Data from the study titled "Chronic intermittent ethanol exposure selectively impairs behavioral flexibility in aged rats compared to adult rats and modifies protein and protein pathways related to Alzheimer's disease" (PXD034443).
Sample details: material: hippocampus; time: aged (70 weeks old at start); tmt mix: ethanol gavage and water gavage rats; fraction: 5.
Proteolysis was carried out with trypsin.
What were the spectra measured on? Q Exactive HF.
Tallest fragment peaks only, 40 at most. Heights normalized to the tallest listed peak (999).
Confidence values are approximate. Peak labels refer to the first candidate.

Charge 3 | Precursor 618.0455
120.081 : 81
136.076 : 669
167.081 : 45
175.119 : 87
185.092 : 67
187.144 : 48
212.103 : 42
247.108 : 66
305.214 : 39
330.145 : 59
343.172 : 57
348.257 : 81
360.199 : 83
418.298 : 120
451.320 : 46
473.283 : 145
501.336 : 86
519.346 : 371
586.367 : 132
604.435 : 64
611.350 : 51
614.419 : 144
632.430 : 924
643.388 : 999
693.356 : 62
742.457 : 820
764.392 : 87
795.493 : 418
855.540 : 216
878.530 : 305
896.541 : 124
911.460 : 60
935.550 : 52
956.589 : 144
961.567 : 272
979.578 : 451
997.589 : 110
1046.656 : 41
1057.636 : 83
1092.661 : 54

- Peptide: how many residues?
  14 residues.

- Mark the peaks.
  136.08 (Y immonium); 175.12 (y1); 305.21 (cleaved tag); 343.17 (y3-NH3); 360.20 (y3); 418.30 (b1); 473.28 (y4); 501.34 (b2-H2O); 519.35 (b2); 586.37 (y5); 604.44 (a3); 614.42 (b3-H2O); 632.43 (b3); 643.39 (y6); 742.46 (y7); 795.49 (b4); 855.54 (y8); 878.53 (b5-H2O); 896.54 (b5); 956.59 (y9); 979.58 (b6-H2O); 997.59 (b6); 1057.64 (y10); 1092.66 (b7-H2O)

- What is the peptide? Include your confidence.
  (+304.21)-LTIYTTLVGLLNAR 0.99

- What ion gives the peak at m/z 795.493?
  The peak at m/z 795.493 comes from b4, that is, the first 4 residues (LTIY), charge 1+.

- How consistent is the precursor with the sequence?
  By calculation the m/z is 618.0458, which means an error of -0.4 ppm.

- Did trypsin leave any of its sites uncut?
  None present.